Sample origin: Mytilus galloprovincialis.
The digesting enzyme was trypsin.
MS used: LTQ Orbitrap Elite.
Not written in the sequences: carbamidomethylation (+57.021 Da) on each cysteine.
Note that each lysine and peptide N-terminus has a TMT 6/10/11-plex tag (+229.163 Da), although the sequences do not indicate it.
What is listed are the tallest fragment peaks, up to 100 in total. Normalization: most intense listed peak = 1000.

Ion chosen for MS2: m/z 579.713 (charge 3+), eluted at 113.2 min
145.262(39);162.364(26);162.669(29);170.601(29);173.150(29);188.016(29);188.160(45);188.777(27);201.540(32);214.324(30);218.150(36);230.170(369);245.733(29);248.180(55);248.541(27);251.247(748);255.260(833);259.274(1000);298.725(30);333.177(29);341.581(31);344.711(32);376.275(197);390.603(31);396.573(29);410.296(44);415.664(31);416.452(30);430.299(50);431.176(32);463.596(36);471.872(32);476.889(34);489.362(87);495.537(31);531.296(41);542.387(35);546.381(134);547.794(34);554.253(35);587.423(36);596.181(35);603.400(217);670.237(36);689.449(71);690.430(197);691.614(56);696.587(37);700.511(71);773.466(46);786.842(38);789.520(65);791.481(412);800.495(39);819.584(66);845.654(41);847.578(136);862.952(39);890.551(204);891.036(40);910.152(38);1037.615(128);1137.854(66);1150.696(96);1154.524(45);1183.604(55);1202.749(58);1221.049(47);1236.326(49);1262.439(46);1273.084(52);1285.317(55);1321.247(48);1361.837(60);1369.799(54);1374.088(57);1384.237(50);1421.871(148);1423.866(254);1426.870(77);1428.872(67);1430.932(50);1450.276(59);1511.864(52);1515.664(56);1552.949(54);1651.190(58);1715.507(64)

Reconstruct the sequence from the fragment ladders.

The uncharged mass of the precursor at m/z 579.713 (3+) is 1736.117 Da.

y ladder, starting at 19.018 for water plus a proton, read from the C-terminus:
y1 376.275: +357.257 = K(+229.16)
y2 489.362: +113.087 = L/I
y3 546.381: +57.019 = G
y4 603.400: +57.019 = G
y5 690.430: +87.030 = S
y6 791.481: +101.051 = T
y7 890.551: +99.070 = V
y8 1037.615: +147.064 = F
y9 1150.696: +113.081 = L/I
From the last y ion to the whole peptide (MH+): 586.43 = K(+229.16) with the terminal +229.16

In the b series, reading runs from the N-terminus and begins at a proton (1.007):
b1 587.423: +586.416 = K(+229.16) with the terminal +229.16
b2 700.511: +113.088 = L/I
b3 847.578: +147.067 = F
b 1361.837: +514.259 = unidentified residues
Between the last b ion and the whole peptide (MH+ - H2O): 357.28 = K(+229.16)

Spectrum assigned to KLFVTSGGLK (calc. 1736.117 Da). The ladders do not distinguish L from I.

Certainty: 99%
Peaks accounted for: 230.170 whole tag, 376.275 y1, 489.362 y2, 546.381 y3, 587.423 b1, 603.400 y4, 690.430 y5, 700.511 b2, 773.466 y6-H2O, 791.481 y6, 819.584 a3, 847.578 b3, 890.551 y7, 1037.615 y8, 1150.696 y9, 1361.837 b9